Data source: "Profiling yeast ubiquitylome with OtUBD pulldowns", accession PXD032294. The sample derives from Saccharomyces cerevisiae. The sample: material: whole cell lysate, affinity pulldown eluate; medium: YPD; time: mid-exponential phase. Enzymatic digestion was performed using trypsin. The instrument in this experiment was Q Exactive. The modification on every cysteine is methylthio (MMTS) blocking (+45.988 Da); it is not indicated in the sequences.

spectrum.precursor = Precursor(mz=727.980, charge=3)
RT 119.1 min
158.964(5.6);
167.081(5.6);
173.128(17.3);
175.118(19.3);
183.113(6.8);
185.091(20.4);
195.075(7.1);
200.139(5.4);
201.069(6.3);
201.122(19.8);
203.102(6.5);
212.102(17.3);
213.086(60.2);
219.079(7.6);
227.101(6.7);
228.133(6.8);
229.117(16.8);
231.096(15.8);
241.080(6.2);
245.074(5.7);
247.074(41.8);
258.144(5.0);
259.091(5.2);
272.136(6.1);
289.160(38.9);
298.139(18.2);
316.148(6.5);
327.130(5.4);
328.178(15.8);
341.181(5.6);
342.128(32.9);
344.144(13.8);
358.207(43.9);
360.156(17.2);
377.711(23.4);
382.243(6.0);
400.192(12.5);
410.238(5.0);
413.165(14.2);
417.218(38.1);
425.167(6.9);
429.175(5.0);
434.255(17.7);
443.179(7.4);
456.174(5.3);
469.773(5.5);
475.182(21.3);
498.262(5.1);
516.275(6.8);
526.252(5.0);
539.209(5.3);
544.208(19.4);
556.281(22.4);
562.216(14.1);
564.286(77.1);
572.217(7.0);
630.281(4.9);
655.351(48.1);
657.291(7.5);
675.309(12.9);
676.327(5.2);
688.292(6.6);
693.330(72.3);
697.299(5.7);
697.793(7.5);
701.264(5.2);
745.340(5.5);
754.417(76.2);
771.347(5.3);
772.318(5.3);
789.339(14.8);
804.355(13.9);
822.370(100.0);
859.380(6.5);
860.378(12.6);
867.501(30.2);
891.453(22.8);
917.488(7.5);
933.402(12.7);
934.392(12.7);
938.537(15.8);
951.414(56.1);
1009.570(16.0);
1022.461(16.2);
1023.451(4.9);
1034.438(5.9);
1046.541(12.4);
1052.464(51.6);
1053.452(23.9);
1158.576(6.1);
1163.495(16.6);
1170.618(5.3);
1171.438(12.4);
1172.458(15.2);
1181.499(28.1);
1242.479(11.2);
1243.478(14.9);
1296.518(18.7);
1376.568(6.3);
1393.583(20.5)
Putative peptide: MDLDSINPDETEEEFQNR
Est. probability: 99%
PTMs: none
Explained intensity: 63%
Bond coverage: 15 of 17
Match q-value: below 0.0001
Source protein: 5'-3' exoribonuclease 1 (XRN1, P22147)
Protein positions: 457-474
Taxon: Saccharomyces cerevisiae
Neutral mass: 2180.918 Da
Order not fixed by the main ion series: M1-D2, I6-N7
Peak identities:
  822.370 y6
  564.286 y4
  693.330 y5
  213.086 int PD
  951.414 y7
  1052.464 y8
  247.074 b2
  289.160 y2
  417.218 y3
  342.128 int PDE
  1181.499 y9
  475.182 b4
  1393.583 y11
  185.091 int PD-CO
  201.122 int SI
  544.208 b5-H2O
  175.118 y1
  1296.518 y10
  298.139 int LDS-H2O
  173.128 int SI-CO
  212.102 int NP
  360.156 b3
  229.117 int DL
  1163.495 y9-H2O
  231.096 int ET
  789.339 b7
  562.216 b5
  804.355 y6-H2O
  344.144 int DLD
  933.402 y7-H2O
  934.392 y7-NH3
  400.192 y3-NH3
  219.079 a2
  657.291 b6-H2O
  443.179 int PDET
  572.217 int PDETE
  228.133 int IN
  183.113 int SI-H2O
  688.292 y11-H2O(2+)
  203.102 int ET-CO
  316.148 int LDS
  1376.568 y11-NH3
  241.080 int EE-H2O
  272.136 y2-NH3
  1034.438 y8-H2O
  245.074 int DE
  697.299 y11(2+)
  200.139 int IN-CO
  327.130 int NPD
  456.174 int NPDE
  772.318 b7-NH3
  259.091 int EE
  701.264 int PDETEE
Apparently also in the isolation window: RGDNIVVLAACYNNDGTPNK (3+), giving y3 358.207, y5 516.275, b5 556.281, b6 655.351, y7 745.340, b7 754.417, b8 867.501, b9 938.537, b10 1009.570, b11 1158.576, y10 1171.438, y11 1242.479